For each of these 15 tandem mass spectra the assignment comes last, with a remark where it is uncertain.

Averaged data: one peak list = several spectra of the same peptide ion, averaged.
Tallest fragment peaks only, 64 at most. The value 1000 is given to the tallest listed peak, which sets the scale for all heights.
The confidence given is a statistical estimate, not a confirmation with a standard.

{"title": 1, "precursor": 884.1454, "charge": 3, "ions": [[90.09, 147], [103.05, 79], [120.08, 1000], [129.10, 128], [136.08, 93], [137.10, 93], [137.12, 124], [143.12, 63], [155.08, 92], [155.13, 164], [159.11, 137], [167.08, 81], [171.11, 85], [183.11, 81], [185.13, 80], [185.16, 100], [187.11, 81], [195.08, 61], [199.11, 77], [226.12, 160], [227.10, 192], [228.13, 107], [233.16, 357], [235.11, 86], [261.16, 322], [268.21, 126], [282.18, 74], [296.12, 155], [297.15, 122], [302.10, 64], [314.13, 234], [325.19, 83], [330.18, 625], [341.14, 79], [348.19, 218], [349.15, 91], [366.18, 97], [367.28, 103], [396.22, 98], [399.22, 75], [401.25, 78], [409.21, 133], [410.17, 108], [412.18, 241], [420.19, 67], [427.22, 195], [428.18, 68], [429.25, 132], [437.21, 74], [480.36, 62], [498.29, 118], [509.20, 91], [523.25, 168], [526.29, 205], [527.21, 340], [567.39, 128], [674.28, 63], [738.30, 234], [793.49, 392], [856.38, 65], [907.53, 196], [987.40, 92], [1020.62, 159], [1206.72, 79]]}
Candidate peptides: {"LFSVPNPGAADDFLSVINPESLVIK(+8.01)": "probable"}
Assigned peaks: imm(F) = 120.08; b3-18 = 330.18; y7 = 793.49; a2 = 233.16; PGAADD internal = 527.21; b2 = 261.16; PGAAD internal = 412.18; PES internal = 314.13; b3 = 348.19; PESLV internal = 526.29; y8 = 907.53; PESL internal = 427.22; PE internal = 227.10; y1 = 155.13; PGA internal = 226.12; y9 = 1020.62; PES-18 internal = 296.12; SV-28 internal = 159.11; b4-18 = 429.25; y5 = 567.39; y2 = 268.21; y1-18 = 137.12; PGAA internal = 297.15; IN internal = 228.13; y3 = 367.28; PNPG internal = 366.18; PG internal = 155.08; FS internal = 235.11; INP internal = 325.19; SV internal = 187.11; y11 = 1206.72; NPE internal = 341.14; PE-28 internal = 199.11; PNPGA internal = 437.21; NPES internal = 428.18; ADD internal = 302.10; y4 = 480.36

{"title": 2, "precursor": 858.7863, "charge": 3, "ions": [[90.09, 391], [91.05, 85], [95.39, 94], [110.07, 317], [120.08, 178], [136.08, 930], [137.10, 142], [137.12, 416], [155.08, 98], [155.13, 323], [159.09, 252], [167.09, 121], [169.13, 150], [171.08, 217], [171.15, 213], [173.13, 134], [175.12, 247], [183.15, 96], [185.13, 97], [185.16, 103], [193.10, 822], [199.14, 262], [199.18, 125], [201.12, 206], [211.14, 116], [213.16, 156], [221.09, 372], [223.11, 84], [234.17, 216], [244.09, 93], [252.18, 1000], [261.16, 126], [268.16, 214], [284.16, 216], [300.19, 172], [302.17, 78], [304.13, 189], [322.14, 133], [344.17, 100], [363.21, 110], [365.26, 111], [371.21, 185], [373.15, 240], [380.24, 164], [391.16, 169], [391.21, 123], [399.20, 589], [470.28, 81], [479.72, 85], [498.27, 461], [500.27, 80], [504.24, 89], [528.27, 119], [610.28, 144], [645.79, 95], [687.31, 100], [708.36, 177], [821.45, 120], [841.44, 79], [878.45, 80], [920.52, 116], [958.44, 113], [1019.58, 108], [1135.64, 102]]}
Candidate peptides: {"GYTSLVVVPVGHHSVEDFNATLPK(+8.01)": "probable"}
Assigned peaks: y2 = 252.18; imm(Y) = 136.08; a2 = 193.10; y1-18 = 137.12; b2 = 221.09; y1 = 155.13; imm(H) = 110.07; TSL-18 internal = 284.16; y2-18 = 234.17; b3-18 = 304.13; imm(F) = 120.08; SLV internal = 300.19; b4-18 = 391.16; b3 = 322.14; PVGH internal = 391.21; PVGHH internal = 528.27; y3 = 365.26; b5-18 = 504.24; y16^2 = 878.45; TSL internal = 302.17

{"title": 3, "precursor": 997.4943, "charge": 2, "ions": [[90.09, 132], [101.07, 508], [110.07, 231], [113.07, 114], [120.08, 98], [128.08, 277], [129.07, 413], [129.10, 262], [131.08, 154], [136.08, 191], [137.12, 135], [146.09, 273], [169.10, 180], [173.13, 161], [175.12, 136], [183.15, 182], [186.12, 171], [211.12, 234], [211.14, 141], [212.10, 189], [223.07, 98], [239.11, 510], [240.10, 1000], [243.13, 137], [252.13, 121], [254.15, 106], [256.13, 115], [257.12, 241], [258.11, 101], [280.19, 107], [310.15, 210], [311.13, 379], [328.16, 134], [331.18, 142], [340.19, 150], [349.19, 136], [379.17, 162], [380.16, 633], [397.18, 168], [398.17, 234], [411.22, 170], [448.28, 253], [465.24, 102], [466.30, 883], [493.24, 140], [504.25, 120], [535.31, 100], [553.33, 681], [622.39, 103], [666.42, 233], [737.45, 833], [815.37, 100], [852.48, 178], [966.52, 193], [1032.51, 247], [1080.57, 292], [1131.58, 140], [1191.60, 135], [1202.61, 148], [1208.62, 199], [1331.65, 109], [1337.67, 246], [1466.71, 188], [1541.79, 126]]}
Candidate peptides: {"QQASLEEQNNDALSPAIR(+10.01)": "confident"}
Assigned peaks: b2-17 = 240.10; y4 = 466.30; y7 = 737.45; y5 = 553.33; b2-18 = 239.11; a1 = 101.07; b3-17 = 311.13; y10 = 1080.57; y12 = 1337.67; b2 = 257.12; b4-17 = 398.17; y6 = 666.42; b3-18 = 310.15; y11 = 1208.62; y9 = 966.52; y13 = 1466.71; PA internal = 169.10; y8 = 852.48; b4-18 = 397.18; LE internal = 243.13; y11-17 = 1191.60; b3 = 328.16; SPA internal = 256.13; EQ internal = 258.11

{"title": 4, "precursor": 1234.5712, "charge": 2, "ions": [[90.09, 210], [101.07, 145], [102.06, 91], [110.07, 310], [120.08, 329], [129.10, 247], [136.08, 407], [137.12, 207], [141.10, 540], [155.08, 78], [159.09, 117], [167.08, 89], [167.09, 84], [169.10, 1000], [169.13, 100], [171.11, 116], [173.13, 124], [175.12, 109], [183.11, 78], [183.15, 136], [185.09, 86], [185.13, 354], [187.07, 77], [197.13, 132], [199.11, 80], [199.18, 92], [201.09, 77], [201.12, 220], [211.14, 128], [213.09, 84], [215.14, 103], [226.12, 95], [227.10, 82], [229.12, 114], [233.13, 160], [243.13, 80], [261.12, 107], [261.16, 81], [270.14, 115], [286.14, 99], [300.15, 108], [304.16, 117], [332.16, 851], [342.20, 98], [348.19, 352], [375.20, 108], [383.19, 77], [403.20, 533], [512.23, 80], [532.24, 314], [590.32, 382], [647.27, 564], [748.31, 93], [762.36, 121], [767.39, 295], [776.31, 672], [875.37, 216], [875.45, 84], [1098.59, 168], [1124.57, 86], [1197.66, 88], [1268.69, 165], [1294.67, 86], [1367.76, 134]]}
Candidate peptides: {"(+100.02)-AGFAEDEVVAVSK(+100.02)LGDIEYR(+100.02)": "possible"}
Assigned peaks: imm(Y) = 136.08; imm(F) = 120.08; imm(E) = 102.06; a2 = 201.09

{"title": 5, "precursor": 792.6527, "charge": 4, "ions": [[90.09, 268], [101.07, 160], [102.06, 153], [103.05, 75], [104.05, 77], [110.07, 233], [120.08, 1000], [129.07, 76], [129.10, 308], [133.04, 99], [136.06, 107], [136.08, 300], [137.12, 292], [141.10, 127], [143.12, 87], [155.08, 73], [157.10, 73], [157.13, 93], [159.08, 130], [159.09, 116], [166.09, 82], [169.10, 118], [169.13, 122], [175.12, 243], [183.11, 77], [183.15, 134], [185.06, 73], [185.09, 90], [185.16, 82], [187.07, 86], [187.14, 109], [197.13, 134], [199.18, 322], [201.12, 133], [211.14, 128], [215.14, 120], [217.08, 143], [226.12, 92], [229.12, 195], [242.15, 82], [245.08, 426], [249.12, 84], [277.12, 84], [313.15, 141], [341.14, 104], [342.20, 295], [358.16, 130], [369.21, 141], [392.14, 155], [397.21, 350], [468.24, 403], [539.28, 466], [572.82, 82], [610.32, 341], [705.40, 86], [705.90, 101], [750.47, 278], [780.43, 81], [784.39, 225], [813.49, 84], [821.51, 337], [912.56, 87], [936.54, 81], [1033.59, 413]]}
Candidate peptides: {"AGDIAAAIGLK(+43.01)DVTTGDTLC(+57.02)DPDAPIILER(+43.01)": "possible"}
Assigned peaks: a2 = 101.07; imm(E) = 102.06; imm(C(cam)) = 133.04; b2 = 129.07

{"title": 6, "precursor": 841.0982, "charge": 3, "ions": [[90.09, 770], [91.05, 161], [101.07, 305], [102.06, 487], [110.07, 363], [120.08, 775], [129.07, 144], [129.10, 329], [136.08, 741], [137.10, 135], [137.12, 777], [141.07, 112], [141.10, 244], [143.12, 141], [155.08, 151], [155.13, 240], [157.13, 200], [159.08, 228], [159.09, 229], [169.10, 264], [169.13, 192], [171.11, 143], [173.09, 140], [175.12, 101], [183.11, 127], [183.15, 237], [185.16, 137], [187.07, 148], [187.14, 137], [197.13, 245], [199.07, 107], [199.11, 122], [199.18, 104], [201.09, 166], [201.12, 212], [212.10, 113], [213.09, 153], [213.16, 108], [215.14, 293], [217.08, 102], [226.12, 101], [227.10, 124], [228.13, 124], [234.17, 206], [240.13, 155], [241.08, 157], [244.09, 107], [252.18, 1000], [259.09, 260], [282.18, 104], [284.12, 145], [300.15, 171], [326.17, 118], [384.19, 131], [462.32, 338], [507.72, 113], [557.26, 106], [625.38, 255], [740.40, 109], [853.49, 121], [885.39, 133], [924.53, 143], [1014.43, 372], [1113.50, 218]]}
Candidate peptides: {"TPGGAPSTSEEVLEELALDYPLPK(+8.01)": "confident"}
Assigned peaks: y2 = 252.18; y1-18 = 137.12; imm(Y) = 136.08; imm(E) = 102.06; b11 = 1014.43; y4 = 462.32; y5 = 625.38; y1 = 155.13; b12 = 1113.50; y2-18 = 234.17; ALD internal = 300.15; a2 = 171.11; y8 = 924.53; b10 = 885.39; b5 = 384.19; a3 = 228.13; b2 = 199.11; y7 = 853.49; PGG internal = 212.10; y6 = 740.40; GAP internal = 226.12

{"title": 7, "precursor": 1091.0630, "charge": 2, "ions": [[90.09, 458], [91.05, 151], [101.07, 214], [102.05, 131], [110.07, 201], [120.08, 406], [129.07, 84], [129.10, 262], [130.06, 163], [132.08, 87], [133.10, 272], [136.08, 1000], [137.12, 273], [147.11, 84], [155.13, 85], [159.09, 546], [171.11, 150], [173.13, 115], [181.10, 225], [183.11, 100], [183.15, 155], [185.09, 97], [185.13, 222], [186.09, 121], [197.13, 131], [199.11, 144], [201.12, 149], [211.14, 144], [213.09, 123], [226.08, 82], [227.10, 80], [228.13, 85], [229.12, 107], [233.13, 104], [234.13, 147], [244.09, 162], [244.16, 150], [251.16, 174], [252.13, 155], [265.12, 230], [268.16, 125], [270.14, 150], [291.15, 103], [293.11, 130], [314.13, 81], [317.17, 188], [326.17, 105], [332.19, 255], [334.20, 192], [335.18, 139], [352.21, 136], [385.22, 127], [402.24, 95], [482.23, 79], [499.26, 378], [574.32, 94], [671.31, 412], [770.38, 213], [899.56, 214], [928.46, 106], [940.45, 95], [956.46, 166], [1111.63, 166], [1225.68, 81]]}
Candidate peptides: {"AK(+43.01)TVYSTENPDLLVLEFR(+43.01)": "possible", "(+43.01)-AKTVYSTENPDLLVLEFR(+43.01)": "unlikely", "TVSTFDMLNEDTLANRIIK": "unlikely"}
Assigned peaks under the best match: imm(Y) = 136.08; imm(F) = 120.08; imm(E) = 102.05; b3-18 = 326.17

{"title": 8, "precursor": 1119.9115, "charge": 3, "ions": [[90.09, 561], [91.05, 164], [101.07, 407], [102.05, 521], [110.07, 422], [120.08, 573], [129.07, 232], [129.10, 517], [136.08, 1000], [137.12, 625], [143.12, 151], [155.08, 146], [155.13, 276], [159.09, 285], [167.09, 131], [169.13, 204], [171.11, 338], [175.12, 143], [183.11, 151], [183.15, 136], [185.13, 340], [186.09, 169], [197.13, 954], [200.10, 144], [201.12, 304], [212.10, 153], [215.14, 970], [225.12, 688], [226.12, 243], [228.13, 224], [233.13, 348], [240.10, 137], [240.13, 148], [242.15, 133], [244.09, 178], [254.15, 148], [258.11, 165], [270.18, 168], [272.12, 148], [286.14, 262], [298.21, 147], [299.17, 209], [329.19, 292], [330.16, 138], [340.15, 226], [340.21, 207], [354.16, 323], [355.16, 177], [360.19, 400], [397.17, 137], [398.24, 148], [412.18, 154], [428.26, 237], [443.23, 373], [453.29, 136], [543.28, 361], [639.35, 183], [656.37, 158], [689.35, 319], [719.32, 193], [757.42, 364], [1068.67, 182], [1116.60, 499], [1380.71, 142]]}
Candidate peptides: {"IGSTIK(+86.04)TDR(+86.04)EIELDGVTYPYVTIDVSSK(+86.04)": "possible"}
Assigned peaks: imm(Y) = 136.08; y1-18 = 215.14; imm(E) = 102.05; b8-17^2 = 443.23; b2 = 171.11; a2 = 143.12; b3-18 = 240.13

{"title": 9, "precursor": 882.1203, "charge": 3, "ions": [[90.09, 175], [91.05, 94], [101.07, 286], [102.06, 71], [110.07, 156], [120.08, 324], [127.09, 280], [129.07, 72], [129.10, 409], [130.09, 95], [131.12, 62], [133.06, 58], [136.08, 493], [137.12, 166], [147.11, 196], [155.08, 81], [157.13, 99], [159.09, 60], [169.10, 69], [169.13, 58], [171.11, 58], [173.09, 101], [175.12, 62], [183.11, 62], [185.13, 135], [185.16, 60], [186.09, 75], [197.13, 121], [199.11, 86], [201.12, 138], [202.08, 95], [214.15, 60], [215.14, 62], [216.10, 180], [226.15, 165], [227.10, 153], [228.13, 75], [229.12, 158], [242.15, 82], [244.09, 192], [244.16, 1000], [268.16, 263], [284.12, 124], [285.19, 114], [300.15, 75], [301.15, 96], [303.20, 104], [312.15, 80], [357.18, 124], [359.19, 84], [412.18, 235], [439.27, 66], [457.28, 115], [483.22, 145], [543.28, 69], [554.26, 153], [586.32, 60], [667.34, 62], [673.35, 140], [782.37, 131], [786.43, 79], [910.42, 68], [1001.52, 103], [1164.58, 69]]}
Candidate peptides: {"ATLKPEGQAALD(+43.99)QLYSQLSNLDPK": "probable"}
Assigned peaks: y2 = 244.16; imm(Y) = 136.08; y1-18 = 129.10; imm(Q) = 101.07; b3-18 = 268.16; PEGQ internal = 412.18; y1 = 147.11; y2-18 = 226.15; PEGQAA internal = 554.26; PEGQA internal = 483.22; y6 = 673.35; PEG internal = 284.12; y9 = 1001.52; b2 = 173.09; y1-17 = 130.09; y3 = 359.19; b2-18 = 155.08; y7 = 786.43; imm(E) = 102.06; y10 = 1164.58; y5 = 586.32

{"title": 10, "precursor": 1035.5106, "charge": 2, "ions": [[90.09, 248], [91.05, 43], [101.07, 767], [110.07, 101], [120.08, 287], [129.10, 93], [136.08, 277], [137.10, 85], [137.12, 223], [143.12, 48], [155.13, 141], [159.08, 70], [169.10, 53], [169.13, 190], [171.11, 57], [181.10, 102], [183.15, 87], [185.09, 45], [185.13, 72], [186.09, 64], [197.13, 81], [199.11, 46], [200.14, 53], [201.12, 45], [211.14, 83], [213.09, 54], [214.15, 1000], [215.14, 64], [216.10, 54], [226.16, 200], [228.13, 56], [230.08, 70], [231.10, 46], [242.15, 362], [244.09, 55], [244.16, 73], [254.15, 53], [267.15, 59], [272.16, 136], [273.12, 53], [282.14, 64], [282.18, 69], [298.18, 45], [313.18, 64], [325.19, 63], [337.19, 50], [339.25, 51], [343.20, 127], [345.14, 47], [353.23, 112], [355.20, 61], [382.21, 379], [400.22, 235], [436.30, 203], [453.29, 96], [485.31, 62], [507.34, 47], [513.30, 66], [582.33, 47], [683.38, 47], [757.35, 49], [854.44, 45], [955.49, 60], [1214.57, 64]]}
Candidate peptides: {"(+57.02)-AITGIFFGSDTGNTE(+57.02)NIAK": "unlikely", "(+57.02)-AITGIFFGSD(+57.02)TGNTENIAK": "unlikely"}
The site of the modification is ambiguous.
Assigned peaks under the best match: a2 = 214.15; a1 = 101.07; b4-18 = 382.21; b2 = 242.15; imm(F) = 120.08; b4 = 400.22; ITG internal = 272.16; b3 = 343.20; y1-18 = 129.10; IT-18 internal = 197.13; IA internal = 185.13; TG internal = 159.08; b5 = 513.30; IT internal = 215.14; b3-18 = 325.19; a5 = 485.31; GI internal = 171.11; NI internal = 228.13; NT internal = 216.10; ITG-18 internal = 254.15; y2-18 = 200.14; TGN internal = 273.12; GI-28 internal = 143.12; y2-17 = 201.12

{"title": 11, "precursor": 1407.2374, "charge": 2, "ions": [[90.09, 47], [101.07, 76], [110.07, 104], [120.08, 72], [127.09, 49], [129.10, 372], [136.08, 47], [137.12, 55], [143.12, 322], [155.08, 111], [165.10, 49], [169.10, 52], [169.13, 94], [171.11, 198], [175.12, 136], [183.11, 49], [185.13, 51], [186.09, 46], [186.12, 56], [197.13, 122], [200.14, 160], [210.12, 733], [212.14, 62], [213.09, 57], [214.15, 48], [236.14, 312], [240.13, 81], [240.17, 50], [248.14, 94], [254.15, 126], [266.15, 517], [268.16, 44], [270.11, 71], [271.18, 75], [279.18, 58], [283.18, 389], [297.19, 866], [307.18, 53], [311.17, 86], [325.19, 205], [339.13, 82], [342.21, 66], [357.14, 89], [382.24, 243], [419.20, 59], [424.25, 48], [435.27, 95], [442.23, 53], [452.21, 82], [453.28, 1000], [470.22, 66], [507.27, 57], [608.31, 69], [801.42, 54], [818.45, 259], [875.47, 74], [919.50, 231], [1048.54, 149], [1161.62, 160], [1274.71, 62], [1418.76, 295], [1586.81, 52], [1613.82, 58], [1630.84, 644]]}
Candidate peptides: {"QLAGMR(+10.01)GLM(+15.99)AKPDGSIIETPITANFR": "possible", "QLAGM(+15.99)R(+10.01)GLMAKPDGSIIETPITANFR": "unlikely"}
The site of the modification is ambiguous.
Assigned peaks under the best match: AKP internal = 297.19; y15 = 1630.84; y13 = 1418.76; y7 = 818.45; y8 = 919.50; y10 = 1161.62; y9 = 1048.54; y1 = 175.12; PDGS internal = 357.14; a1 = 101.07; imm(F) = 120.08; PDG internal = 270.11; y5 = 608.31; PDGSI internal = 470.22; y11 = 1274.71; y3-17 = 419.20; y15-17 = 1613.82; y4 = 507.27; y7-17 = 801.42; a2 = 214.15

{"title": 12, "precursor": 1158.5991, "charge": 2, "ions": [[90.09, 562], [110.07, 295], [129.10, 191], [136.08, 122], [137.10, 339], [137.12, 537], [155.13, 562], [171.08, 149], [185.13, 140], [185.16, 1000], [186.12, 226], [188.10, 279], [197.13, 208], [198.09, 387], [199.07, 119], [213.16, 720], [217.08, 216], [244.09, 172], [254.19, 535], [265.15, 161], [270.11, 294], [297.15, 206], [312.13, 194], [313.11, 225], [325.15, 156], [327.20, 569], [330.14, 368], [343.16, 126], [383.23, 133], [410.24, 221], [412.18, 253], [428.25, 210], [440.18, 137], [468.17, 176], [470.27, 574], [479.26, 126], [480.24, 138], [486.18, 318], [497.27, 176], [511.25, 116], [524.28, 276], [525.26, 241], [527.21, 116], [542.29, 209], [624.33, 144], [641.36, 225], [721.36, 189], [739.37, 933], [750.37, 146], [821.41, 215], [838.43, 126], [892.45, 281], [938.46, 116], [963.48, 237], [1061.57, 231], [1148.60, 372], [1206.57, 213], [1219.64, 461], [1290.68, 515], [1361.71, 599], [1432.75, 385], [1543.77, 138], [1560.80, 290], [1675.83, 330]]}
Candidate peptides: {"LVNTNVDQAAAASGR(+10.01)VPGDSEVK(+8.01)": "confident"}
Assigned peaks: a2 = 185.16; y7 = 739.37; b2 = 213.16; y14 = 1361.71; y4 = 470.27; b3 = 327.20; y1 = 155.13; y1-18 = 137.12; y2 = 254.19; y13 = 1290.68; y12 = 1219.64; y15 = 1432.75; y11 = 1148.60; NTN internal = 330.14; y17 = 1675.83; PGDSE internal = 486.18; PGD internal = 270.11; y16 = 1560.80; b5-18 = 524.28; b5-17 = 525.26; y10 = 1061.57; b6 = 641.36; b4-18 = 410.24; SE internal = 217.08; y8-17 = 821.41; b4 = 428.25; b5 = 542.29; VP internal = 197.13; NTN-18 internal = 312.13; y7-18 = 721.36; DQ internal = 244.09; b6-17 = 624.33; y16-17 = 1543.77; VDQ internal = 343.16; SE-18 internal = 199.07; b9-17 = 938.46

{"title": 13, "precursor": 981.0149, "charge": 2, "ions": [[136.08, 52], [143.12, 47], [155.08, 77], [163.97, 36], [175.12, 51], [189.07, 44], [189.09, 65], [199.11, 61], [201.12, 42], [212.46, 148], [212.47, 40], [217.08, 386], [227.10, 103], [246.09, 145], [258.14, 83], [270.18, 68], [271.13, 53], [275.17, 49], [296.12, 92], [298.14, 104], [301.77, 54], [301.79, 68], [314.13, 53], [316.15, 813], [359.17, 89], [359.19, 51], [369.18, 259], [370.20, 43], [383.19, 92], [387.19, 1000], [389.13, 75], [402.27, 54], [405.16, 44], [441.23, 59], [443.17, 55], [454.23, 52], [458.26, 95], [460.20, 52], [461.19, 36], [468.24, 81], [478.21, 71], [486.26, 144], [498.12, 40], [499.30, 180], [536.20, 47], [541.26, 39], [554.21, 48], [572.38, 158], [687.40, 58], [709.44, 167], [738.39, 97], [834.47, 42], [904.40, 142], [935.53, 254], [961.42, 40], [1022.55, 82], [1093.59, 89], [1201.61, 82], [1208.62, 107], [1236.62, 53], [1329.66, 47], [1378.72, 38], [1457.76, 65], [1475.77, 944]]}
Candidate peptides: {"SEVAVPGIDASTFDGIIQK(+14.02)": "likely", "SEVAVPGIDASTFD(+14.02)GIIQK": "unlikely"}
The site of the modification is ambiguous.
Assigned peaks under the best match: b4 = 387.19; y14 = 1475.77; b3 = 316.15; b2 = 217.08; b4-18 = 369.18; y8 = 935.53; y5 = 572.38; b5 = 486.26; y11 = 1208.62; b3-18 = 298.14; y14^2 = 738.39; a5 = 458.26; PGID internal = 383.19; y10 = 1093.59; y9 = 1022.55; b5-18 = 468.24; PG internal = 155.08; VAV internal = 270.18; a2 = 189.09; y14-18 = 1457.76; y6 = 687.40; y3 = 402.27; PGIDA internal = 454.23; a4 = 359.19; y1-18 = 143.12; y7 = 834.47; PGIDAS internal = 541.26; y13 = 1378.72

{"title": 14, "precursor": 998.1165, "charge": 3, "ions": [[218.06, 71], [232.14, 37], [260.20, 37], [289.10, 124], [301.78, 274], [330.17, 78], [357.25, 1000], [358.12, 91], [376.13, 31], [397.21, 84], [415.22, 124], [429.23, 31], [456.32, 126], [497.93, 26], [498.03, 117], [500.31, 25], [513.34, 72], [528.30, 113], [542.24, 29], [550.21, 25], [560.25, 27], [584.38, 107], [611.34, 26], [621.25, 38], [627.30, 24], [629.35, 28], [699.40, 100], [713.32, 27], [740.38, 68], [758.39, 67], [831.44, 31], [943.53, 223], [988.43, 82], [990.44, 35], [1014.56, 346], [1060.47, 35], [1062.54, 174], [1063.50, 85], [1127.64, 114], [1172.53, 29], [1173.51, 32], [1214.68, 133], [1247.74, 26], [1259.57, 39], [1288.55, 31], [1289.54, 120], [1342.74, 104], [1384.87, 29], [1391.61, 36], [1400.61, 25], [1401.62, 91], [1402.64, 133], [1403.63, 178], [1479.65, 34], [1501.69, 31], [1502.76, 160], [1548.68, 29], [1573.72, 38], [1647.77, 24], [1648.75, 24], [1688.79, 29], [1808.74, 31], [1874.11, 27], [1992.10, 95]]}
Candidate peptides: {"SEITESNGSSSMAS(+79.97)VCGASLALMDAGVPIK": "unlikely", "SEITESNGS(+79.97)SSMASVCGASLALMDAGVPIK": "unlikely", "SEITESNGSS(+79.97)SMASVCGASLALMDAGVPIK": "unlikely", "SEITESNGSSS(+79.97)MASVCGASLALMDAGVPIK": "unlikely"}
The site of the modification is ambiguous.
Assigned peaks under the best match: y3 = 357.25; y10 = 1014.56; y9 = 943.53; y12 = 1214.68; y4 = 456.32; y11 = 1127.64; y6 = 584.38; y14 = 1342.74; y7 = 699.40; b3 = 330.17; y5 = 513.34; y2 = 260.20; b5-18 = 542.24; b5 = 560.25

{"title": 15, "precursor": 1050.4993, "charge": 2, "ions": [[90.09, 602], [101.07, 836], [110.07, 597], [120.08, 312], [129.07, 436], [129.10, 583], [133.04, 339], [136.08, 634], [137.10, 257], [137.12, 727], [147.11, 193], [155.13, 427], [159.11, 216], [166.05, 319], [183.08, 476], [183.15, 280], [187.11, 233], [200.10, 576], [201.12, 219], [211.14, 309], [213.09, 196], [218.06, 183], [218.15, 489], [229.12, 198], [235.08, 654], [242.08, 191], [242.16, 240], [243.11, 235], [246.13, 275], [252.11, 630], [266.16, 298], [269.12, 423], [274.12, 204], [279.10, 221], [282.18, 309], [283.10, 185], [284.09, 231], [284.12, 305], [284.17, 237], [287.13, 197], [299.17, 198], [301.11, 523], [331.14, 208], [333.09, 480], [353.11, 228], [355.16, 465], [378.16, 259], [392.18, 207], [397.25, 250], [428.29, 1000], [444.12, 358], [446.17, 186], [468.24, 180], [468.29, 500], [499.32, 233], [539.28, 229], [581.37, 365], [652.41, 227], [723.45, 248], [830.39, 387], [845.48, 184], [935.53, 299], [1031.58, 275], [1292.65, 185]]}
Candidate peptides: {"GAQN(+0.98)GC(+57.02)IIAGDNPDAALALEK(+0.98)": "possible", "GAQNGC(+57.02)IIAGDN(+0.98)PDAALALEK(+0.98)": "unlikely", "GAQ(+0.98)NGC(+57.02)IIAGDNPDAALALEK(+0.98)": "unlikely"}
The site of the modification is ambiguous.
Assigned peaks under the best match: a2 = 101.07; b2 = 129.07; imm(C(cam)) = 133.04

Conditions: The sample was obtained from Escherichia coli. Fragmented using HCD.